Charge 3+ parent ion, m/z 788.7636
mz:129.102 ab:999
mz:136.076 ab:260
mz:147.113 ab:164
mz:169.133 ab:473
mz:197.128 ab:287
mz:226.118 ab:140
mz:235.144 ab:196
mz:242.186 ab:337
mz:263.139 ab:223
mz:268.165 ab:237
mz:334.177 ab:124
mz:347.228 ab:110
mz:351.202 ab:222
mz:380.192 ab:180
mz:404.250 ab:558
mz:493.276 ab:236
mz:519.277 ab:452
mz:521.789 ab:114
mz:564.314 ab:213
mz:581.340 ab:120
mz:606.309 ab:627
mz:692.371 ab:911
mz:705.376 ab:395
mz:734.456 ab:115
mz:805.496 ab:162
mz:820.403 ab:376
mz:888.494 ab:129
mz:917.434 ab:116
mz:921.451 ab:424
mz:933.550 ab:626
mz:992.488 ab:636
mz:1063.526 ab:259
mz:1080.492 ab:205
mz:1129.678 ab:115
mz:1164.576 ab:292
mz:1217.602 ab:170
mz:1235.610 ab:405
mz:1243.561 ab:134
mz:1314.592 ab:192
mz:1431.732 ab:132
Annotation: y_1 +K (147.113), y_3 +TV (347.228), y_4 +G (404.250), y_5 +N[Deamidated] (519.277), y_6 +S (606.309), y_7 +V (705.376), y_8 +D (820.403), y_9 +T (921.451), y_10 +A (992.488), y_11 +A (1063.526), y_12 +T (1164.576), y_13 +A (1235.610), y_15 +PV (1431.732), b_2 +LK (242.186), b_7 (734.456), b_8 +A (805.496), b_9 +Q (933.550), b_11 +PV (1129.678), y_1-18 (129.102), y_13-18 (1217.602), int(PV-28) (169.133), int(PV) (197.128), int(QP) (226.118), int(PVA) (268.165), int(PPAN) (380.192), int(PPANI) (493.276), int(PPANIA) (564.314)
Call: LKPPANIAQPVATAATDVSN[Deamidated]GTVK 0.99
Formula: C103H174N28O35 | Explained intensity: 76% | Bond coverage: 16 of 23 | Protein match: Protein strawberry notch homolog 1 (SBNO1, A3KN83) | Location: 169-192

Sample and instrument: Sample from Homo sapiens. Recorded for this sample: clinical group: histologically normal; time: adult; material: testis; extract: basic reversed-phase peptide fractionation; method: basic reversed-phase fractionation, LTQ Orbitrap Elite; fraction: 09. The protease used was trypsin. Ion dissociation was performed by HCD.